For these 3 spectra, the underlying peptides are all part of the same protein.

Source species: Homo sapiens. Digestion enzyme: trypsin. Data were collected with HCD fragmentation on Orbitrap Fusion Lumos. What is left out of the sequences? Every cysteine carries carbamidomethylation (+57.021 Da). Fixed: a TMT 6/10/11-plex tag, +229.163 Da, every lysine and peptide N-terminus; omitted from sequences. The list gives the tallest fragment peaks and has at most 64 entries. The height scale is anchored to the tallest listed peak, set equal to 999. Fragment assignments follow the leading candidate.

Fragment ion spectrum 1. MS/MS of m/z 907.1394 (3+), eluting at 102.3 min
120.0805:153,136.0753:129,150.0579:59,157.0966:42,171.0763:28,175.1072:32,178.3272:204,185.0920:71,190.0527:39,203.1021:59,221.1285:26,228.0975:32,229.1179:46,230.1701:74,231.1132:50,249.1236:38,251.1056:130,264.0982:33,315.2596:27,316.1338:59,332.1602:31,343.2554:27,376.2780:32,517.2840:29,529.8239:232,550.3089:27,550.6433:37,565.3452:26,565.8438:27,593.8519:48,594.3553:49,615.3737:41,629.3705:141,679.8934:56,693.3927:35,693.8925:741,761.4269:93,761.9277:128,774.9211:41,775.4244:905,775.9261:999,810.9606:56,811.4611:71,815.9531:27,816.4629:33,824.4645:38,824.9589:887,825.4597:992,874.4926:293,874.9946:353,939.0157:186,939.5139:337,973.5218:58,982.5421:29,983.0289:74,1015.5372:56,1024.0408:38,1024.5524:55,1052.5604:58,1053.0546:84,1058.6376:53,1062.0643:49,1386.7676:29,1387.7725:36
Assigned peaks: Imm-F = 120.0805, Imm-Y = 136.0753, y(1) = 150.0579, internal GV = 157.0966, internal TT-CO = 175.1072, internal TT-H2O = 185.0920, internal TT = 203.1021, internal FT-CO = 221.1285, internal VE = 229.1179, cleaved tag = 230.1701, internal FT-H2O = 231.1132, internal FT = 249.1236, y(2) = 251.1056, a(1) = 315.2596, b(1) = 343.2554, b(5)++ = 529.8239, b(6)++ = 565.3452, b(6)++ 13C = 565.8438, b(7)++ = 593.8519, b(7)++ 13C = 594.3553, b(8)++ = 629.3705, b(9)++ = 693.8925, b(10)++ = 775.4244, b(10)++ 13C = 775.9261, b(11)-H2O++ = 815.9531, b(11)++ = 824.9589, b(11)++ 13C = 825.4597, b(12)++ = 874.4926, b(12)++ 13C = 874.9946, b(13)++ = 939.0157, b(13)++ 13C = 939.5139, b(14)-H2O++ = 973.5218, b(15)-H2O++ = 1024.0408, b(16)-H2O++ = 1052.5604, b(16)-NH3++ = 1053.0546, b(5) = 1058.6376, b(9) = 1386.7676, b(9) 13C = 1387.7725
Likeliest peptide: IKWGDAGAEYVVESTGVFTTM [99%]

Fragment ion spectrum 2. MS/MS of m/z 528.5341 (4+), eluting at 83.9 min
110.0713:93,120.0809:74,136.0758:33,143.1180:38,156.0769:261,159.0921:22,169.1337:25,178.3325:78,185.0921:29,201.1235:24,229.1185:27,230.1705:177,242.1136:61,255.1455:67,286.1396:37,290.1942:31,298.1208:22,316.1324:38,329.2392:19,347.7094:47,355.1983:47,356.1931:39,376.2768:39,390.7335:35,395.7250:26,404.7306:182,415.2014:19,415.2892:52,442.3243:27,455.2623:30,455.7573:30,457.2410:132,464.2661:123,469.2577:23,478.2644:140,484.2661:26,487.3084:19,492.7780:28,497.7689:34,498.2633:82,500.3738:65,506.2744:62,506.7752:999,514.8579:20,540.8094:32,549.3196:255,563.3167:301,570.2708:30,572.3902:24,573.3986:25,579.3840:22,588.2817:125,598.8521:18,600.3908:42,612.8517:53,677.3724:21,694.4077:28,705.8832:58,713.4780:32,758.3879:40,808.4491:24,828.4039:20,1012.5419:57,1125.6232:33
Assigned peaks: Imm-H = 110.0713, Imm-F = 120.0809, y(1) = 156.0769, internal TV = 201.1235, internal VE = 229.1185, cleaved tag = 230.1705, y(2) = 255.1455, internal VEG = 286.1396, b(3)++ = 290.1942, b(1) = 329.2392, b(4)++ = 347.7094, y(3) = 356.1931, b(5)-H2O++ = 395.7250, b(5)++ = 404.7306, b(2) = 442.3243, y(4) = 457.2410, b(6)-H2O++ = 469.2577, b(6)++ = 478.2644, b(7)-H2O++ = 497.7689, b(7)-NH3++ = 498.2633, b(7)++ = 506.7752, b(8)++ = 563.3167, y(5)-H2O = 570.2708, b(3) = 579.3840, y(5) = 588.2817, b(9)++ = 612.8517, b(10)++ = 677.3724, b(4) = 694.4077, b(11)++ = 705.8832, y(7) = 758.3879, b(5) = 808.4491, b(7) = 1012.5419, b(8) = 1125.6232
Likeliest peptide: VIHDNFGIVEGLMTTVH [99%]

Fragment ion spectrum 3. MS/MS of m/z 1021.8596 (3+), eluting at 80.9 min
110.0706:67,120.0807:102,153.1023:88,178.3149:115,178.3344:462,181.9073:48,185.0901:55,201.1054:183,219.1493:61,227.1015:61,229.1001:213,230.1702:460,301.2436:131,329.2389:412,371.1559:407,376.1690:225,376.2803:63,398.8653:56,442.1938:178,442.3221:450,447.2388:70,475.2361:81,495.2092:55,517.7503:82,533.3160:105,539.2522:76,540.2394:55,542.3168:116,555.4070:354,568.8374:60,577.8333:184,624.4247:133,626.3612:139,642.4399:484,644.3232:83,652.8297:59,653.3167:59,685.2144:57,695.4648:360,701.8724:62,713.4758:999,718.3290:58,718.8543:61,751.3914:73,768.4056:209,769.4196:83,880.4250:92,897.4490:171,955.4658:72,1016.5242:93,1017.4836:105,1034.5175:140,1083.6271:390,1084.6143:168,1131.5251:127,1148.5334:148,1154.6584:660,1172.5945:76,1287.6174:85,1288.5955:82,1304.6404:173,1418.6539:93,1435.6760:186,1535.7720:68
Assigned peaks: Imm-H = 110.0706, Imm-F = 120.0807, internal PS = 185.0901, internal PM-CO = 201.1054, internal PM = 229.1001, cleaved tag = 230.1702, a(1) = 301.2436, b(1) = 329.2389, internal PSAD = 371.1559, internal PMF = 376.1690, internal PSADA = 442.1938, b(2) = 442.3221, internal PMFV = 475.2361, y(6)++ = 517.7503, b(3) = 555.4070, b(4)-H2O = 624.4247, b(4) = 642.4399, y(9)-NH3++ = 644.3232, y(9)++ = 652.8297, b(5)-H2O = 695.4648, b(5) = 713.4758, y(4)-NH3 = 751.3914, y(4) = 768.4056, y(5)-NH3 = 880.4250, y(5) = 897.4490, y(14)++ = 955.4658, y(6)-NH3 = 1017.4836, y(6) = 1034.5175, b(9) = 1083.6271, y(7)-NH3 = 1131.5251, y(7) = 1148.5334, b(10) = 1154.6584, y(9)-NH3 = 1287.6174, y(9) = 1304.6404, y(10)-NH3 = 1418.6539, y(10) = 1435.6760
Likeliest peptide: VIISAPSADAPMFVMGVNHEKYDN [99%]

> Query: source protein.
Glyceraldehyde-3-phosphate dehydrogenase (GAPDH, P04406).

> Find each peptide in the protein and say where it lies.
IKWGDAGAEYVVESTGVFTTM (85-105), VIISAPSADAPMFVMGVNHEKYDN (119-142), VIHDNFGIVEGLMTTVH (163-179).

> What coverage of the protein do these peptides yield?
19% of the sequence (62 out of 335 residues).